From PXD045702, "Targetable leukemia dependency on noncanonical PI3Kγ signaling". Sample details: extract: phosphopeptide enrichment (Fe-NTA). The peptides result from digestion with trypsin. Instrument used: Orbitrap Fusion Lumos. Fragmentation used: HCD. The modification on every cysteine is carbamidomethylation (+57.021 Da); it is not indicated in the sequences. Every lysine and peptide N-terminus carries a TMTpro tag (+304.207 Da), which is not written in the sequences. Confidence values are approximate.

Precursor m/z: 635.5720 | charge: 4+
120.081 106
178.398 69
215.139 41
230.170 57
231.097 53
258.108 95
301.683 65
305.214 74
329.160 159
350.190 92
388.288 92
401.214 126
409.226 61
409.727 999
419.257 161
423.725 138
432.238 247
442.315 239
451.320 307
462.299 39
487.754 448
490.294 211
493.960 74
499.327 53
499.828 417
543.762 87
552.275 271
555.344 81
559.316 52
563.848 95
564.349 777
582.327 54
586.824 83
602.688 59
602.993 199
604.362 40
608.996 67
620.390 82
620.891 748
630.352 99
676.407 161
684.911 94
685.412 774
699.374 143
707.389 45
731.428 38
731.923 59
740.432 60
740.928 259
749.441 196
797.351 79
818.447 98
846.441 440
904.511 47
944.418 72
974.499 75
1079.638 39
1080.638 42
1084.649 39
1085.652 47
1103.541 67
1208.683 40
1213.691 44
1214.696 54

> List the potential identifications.
NAS(ph)AS(ph)FQELEDKK
Est. probability: 0.99
Competing matches: n/a

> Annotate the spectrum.
imm F 120.081 | int(QE) 258.108 | cleaved tag 305.214 | b1 419.257 | y2++ 442.315 | y1 451.320 | a2 462.299 | b2 490.294 | y3++ 499.828 | y4-H2O++ 555.344 | b3-H3PO4 559.316 | y4++ 564.349 | y5++ 620.891 | b4-H3PO4 630.352 | y6-H2O++ 676.407 | y6++ 685.412 | y7-H2O++ 740.432 | y7-NH3++ 740.928 | y7++ 749.441 | b5-H3PO4 797.351 | b6-H3PO4 944.418

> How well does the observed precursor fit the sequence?
The deviation from the calculated m/z of 635.5720 is 0.0 ppm.

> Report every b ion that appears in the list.
b1 and b2.